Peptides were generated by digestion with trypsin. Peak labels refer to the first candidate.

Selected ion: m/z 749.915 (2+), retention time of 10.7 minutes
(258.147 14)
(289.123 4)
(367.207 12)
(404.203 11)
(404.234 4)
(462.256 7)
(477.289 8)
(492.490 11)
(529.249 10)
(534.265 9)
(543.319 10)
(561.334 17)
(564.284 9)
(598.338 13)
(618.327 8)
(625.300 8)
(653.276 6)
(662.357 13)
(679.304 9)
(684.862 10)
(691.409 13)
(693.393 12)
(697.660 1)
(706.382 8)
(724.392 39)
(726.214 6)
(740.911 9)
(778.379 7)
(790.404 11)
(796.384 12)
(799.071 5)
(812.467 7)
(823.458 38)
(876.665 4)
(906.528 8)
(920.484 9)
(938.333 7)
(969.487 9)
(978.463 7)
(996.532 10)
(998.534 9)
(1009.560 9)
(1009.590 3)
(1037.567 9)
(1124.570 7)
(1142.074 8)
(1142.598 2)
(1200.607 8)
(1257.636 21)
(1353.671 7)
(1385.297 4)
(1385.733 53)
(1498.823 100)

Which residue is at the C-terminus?
K, that is, lysine.

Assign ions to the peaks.
462.256 = y4, 543.319 = y5-H2O, 684.862 = y12-NH3++, 706.382 = y6-H2O, 724.392 = y6, 740.911 = p-H2O++, 823.458 = y7, 920.484 = b8-H2O, 1037.567 = b9, 1257.636 = y11, 1385.733 = y12, 1498.823 = p

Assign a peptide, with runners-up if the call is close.
IKDFATVYVDTVK
Reliability: 99%
Other contenders: none found

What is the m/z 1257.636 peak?
The peak at m/z 1257.636 is assigned to y11, which represents the last 11 residues (DFATVYVDTVK), charge 1+.